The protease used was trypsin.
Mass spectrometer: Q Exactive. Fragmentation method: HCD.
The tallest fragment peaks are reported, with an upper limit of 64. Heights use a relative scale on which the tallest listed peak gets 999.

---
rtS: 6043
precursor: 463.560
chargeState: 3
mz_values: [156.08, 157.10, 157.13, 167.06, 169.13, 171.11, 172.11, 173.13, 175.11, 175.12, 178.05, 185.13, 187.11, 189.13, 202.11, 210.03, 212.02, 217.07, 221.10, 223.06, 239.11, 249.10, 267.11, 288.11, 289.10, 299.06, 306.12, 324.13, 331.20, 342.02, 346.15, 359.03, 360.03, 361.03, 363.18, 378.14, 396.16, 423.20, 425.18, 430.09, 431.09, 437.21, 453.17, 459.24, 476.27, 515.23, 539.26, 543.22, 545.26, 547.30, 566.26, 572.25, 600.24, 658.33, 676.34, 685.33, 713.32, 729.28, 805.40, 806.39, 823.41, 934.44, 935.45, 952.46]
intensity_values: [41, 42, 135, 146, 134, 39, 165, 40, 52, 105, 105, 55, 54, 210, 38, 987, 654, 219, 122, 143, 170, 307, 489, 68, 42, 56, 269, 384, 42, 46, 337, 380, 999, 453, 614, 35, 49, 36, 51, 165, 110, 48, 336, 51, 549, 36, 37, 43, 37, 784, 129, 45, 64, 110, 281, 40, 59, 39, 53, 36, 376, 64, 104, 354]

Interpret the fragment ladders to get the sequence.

The uncharged mass of the precursor at m/z 463.560 (3+) is 1387.658 Da.

From the C-terminus, the y series, with water plus one proton (19.018) as its origin:
y1 175.12: +156.10 = R
y2 363.18: +188.06 = M(+57.02)
y3 476.27: +113.09 = L/I
y4 547.30: +71.03 = A
y5 676.34: +129.04 = E
y6 823.41: +147.07 = F
y7 952.46: +129.05 = E
MH+ minus the last y ion: 436.21 = a gap, left open

b series | from N-terminus | start H+ (1.007):
b2 171.11: +170.10 = a gap consistent with A + V, or G + L/I
b4 437.21: +266.10 = a gap consistent with E + H
b5 566.26: +129.05 = E
b6 713.32: +147.06 = F

From these steps alone: (170.10 Da)(266.10 Da)EFEALM(+57.02)R. Leu and Ile weigh the same, so both are written L.

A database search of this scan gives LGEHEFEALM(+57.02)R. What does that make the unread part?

- LG: calculated 170.106, observed 170.10
- EH: calculated 266.102, observed 266.10
Whole peptide: calculated 1387.655 Da, measured 1387.658.

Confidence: 0.90
Ions assigned:
b2+ 171.11
y1+ 175.12
internal-GEH-H2O 306.12
internal-GEH 324.13
y2-NH3+ 346.15
y2+ 363.18
b4+ 437.21
internal-GEHE 453.17
y3-NH3+ 459.24
y3+ 476.27
internal-EHEF 543.22
y8++ 545.26
y4+ 547.30
b5+ 566.26
y5-H2O+ 658.33
y5+ 676.34
a6+ 685.33
b6+ 713.32
y6-H2O+ 805.40
y6-NH3+ 806.39
y6+ 823.41
y7-H2O+ 934.44
y7+ 952.46